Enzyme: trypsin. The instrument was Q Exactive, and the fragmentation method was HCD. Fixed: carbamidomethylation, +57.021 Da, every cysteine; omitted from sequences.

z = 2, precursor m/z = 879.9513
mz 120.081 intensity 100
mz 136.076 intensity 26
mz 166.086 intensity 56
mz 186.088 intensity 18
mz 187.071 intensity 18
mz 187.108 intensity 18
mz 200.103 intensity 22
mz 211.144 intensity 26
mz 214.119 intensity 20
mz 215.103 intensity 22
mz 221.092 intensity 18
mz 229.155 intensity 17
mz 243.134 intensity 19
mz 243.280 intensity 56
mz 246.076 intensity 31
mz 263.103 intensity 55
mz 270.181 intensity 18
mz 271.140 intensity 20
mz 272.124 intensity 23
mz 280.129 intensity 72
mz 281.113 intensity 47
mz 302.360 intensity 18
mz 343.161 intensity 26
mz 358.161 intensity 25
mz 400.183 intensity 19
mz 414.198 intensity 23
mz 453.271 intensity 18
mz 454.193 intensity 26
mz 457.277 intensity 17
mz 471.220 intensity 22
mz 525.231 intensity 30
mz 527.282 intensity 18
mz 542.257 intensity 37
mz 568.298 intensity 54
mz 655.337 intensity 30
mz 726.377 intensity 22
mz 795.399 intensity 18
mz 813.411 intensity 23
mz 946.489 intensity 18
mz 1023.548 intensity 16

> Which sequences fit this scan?
QAAEAAIASPLLEDVNF, 99%

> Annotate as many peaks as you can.
166.086 y1
280.129 y2
946.489 y8
200.103 b2
271.140 b3
400.183 b4
471.220 b5
542.257 b6
655.337 b7
726.377 b8
813.411 b9
1023.548 b11
263.103 y2-NH3
454.193 b5-NH3
525.231 b6-NH3
795.399 b9-H2O
187.108 internal-DV-CO
211.144 internal-PL
214.119 internal-VN
215.103 internal-DV
243.134 internal-LE
272.124 internal-AAE
343.161 internal-AAEA
358.161 internal-LED
453.271 internal-PLLE
568.298 internal-PLLED
120.081 immonium F

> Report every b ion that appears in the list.
b2, b3, b4, b5, b6, b7, b8, b9 and b11.

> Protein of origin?
Cell division protein FtsZ (ftsZ, A0A2S6EV62), residues 241 to 257.

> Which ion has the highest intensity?
Assignment for m/z 120.081: immonium F, i.e. the immonium ion of phenylalanine.